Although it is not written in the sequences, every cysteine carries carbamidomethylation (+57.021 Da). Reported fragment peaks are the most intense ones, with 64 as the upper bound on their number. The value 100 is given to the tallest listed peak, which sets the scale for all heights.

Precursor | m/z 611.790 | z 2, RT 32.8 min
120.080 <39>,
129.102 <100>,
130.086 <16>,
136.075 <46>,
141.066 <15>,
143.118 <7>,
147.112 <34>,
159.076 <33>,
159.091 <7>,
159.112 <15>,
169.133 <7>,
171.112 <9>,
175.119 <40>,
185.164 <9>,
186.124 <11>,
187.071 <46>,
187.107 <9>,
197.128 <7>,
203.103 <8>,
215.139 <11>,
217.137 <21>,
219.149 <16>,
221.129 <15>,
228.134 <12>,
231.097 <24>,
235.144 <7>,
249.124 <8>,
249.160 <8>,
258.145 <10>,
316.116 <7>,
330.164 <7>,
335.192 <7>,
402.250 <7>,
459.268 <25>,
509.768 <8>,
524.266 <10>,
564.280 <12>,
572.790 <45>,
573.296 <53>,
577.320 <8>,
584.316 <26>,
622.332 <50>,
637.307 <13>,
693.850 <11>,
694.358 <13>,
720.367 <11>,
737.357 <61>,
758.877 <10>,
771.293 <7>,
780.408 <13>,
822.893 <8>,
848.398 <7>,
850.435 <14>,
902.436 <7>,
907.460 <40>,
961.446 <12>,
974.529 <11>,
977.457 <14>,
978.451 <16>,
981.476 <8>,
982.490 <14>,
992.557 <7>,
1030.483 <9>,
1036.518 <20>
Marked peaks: y1 +R 175.119, y4 +GVA 402.250, y5 +G 459.268, y6 +Y 622.332, y7 +D 737.357, y8 +L 850.435, y9 +G 907.460, y10 +E 1036.518, b2 +GE 187.071, b3 +E 316.116, a2 159.076, int GVA 228.134, immonium Y 136.075
Peptide call: GEEGLDYGGVAR
Assignment confidence: 0.99
PTMs: none
Formula: C51H79N15O20
Calculated mass: 1221.5626 Da
Bond coverage: 8 of 11
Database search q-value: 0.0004
Precursor neutral mass: 1221.565 Da

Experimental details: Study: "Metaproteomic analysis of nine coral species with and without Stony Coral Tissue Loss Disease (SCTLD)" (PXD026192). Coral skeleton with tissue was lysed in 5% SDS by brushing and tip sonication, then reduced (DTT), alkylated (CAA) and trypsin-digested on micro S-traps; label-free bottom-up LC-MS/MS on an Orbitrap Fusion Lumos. Recorded for this sample: organism: Meandrina meandrites; material: coral nubbin (tissue with skeleton). The peptides result from digestion with trypsin. Spectrometer: Orbitrap Fusion Lumos.